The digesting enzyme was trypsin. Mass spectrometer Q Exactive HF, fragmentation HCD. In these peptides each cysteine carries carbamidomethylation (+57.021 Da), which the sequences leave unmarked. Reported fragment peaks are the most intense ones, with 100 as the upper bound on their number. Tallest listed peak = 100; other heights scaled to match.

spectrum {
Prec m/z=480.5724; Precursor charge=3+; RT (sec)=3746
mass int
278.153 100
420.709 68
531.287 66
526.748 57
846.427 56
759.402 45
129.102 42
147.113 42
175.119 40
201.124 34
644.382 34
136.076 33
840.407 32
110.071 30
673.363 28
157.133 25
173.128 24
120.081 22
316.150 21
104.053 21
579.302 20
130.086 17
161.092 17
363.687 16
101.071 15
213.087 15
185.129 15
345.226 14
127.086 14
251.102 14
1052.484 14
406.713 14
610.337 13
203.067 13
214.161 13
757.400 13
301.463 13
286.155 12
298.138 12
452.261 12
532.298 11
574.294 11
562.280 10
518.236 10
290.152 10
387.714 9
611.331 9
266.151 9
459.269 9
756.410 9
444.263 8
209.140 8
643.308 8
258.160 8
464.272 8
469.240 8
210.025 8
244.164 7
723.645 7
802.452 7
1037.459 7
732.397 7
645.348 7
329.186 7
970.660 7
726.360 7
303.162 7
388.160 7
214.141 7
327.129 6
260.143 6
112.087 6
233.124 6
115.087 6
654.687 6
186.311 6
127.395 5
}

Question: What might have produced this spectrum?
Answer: RLGHDFNPDVQAA (confidence 99%)

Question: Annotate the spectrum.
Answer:
- immonium Q, 101.07
- immonium H, 110.07
- immonium R-NH3, 112.09
- immonium F, 120.08
- b2-NH3 2+, 127.09
- y2, 161.09
- b5 2+, 290.15
- internal NPD, 327.13
- b6 2+, 363.69
- b7 2+, 420.71
- b4, 464.27
- b8 2+, 469.24
- b9-NH3 2+, 518.24
- b9 2+, 526.75
- b5-NH3, 562.28
- b5, 579.30
- b6, 726.36
- b7, 840.41
- b9, 1052.48

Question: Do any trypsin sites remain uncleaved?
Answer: The missed-cleavage count is 1, with no cut after R1.